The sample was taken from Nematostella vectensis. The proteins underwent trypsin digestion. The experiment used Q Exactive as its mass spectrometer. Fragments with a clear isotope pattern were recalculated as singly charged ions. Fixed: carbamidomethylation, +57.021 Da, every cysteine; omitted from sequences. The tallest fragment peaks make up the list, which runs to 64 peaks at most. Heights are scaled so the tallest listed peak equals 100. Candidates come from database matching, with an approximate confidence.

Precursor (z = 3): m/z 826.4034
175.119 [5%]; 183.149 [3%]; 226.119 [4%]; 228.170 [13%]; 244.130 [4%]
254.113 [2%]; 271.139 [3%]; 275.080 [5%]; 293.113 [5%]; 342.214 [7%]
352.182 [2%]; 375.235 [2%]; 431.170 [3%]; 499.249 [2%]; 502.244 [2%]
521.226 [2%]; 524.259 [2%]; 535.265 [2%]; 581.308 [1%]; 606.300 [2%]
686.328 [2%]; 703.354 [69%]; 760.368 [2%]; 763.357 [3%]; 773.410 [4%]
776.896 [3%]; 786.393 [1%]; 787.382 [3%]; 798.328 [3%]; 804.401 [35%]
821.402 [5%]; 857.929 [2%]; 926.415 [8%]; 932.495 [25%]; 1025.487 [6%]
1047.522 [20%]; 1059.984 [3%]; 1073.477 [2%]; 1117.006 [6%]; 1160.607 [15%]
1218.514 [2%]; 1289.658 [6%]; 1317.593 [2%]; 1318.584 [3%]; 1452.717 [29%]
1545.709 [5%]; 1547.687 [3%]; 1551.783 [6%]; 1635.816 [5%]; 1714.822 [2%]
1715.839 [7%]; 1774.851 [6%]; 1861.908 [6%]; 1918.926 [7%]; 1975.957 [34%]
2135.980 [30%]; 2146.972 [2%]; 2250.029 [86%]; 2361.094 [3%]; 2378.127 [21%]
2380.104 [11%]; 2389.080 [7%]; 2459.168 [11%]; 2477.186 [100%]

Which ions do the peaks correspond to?
y1 +R: 175.119
y3 +SL: 375.235
y4 +C: 535.265
y5 +A: 606.300
y6 +P: 703.354
y6++: 352.182
y7 +T: 804.401
y8 +K: 932.495
y9 +D: 1047.522
y9++: 524.259
y10 +L: 1160.607
y11 +E: 1289.658
y12 +Y: 1452.717
y13 +V: 1551.783
y14++ +Y: 857.929
y15 +F: 1861.908
y16 +G: 1918.926
y17 +G: 1975.957
y18 +C: 2135.980
y19 +N: 2250.029
y20 +K: 2378.127
b2 +VK: 228.170
b3 +N: 342.214
b4 +C: 502.244
b7 +GGF: 763.357
b8 +Y: 926.415
b9 +V: 1025.487
b11 +YE: 1317.593
b13 +LD: 1545.709
b15 +KT: 1774.851
y6-NH3: 686.328
y7-H2O: 786.393
y7-NH3: 787.382
y18-NH3++: 1059.984
y19-NH3++: 1117.006
y20-NH3: 2361.094
precursor: 2477.186
int DK: 244.130
int NC: 275.080
int YE: 293.113
int YELD: 521.226
b11 13C: 1318.584

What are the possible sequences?
VKNCGGFYVYELDKTPACSLR, probability 99%

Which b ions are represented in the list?
b2, b3, b4, b7, b8, b9, b11, b13 and b15.

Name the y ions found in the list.
y1, y3, y4, y5, y6, y7, y8, y9, y10, y11, y12, y13, y14, y15, y16, y17, y18, y19 and y20.

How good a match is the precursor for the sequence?
+0.2 ppm, based on a calculated m/z of 826.4032.

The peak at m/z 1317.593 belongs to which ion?
m/z 1317.593, ion b11, the first 11 residues (VKNCGGFYVYE), charge 1+.